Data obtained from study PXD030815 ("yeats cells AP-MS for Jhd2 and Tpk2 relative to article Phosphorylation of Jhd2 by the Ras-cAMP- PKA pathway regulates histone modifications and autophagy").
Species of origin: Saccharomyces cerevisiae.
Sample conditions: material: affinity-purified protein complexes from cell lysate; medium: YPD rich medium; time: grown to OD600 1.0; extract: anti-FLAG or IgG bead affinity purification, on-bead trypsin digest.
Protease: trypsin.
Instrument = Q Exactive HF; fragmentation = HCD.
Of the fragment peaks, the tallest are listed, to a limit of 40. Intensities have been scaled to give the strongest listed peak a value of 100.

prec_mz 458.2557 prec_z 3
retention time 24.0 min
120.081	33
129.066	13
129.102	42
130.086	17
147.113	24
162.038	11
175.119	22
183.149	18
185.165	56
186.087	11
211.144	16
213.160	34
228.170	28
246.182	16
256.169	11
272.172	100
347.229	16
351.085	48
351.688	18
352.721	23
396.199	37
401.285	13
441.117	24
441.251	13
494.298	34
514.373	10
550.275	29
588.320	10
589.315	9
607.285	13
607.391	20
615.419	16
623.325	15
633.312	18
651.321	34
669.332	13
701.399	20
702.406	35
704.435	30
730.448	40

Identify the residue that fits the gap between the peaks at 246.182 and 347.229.
The two peaks differ by 101.047; this matches threonine (T), residue mass 101.048.

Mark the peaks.
147.113 is y1, 246.182 is y2, 347.229 is y3, 494.298 is y4, 704.435 is y6, 352.721 is y6++, 669.332 is b6, 129.102 is y1-H2O, 130.086 is y1-NH3, 228.170 is y2-H2O, 396.199 is b3-H2O, 550.275 is b5-H2O, 651.321 is b6-H2O, 120.081 is immonium F

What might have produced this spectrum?
EQRPGTPLFTVK
Estimated confidence: 99%
Also possible: nothing close

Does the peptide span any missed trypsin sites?
There are none.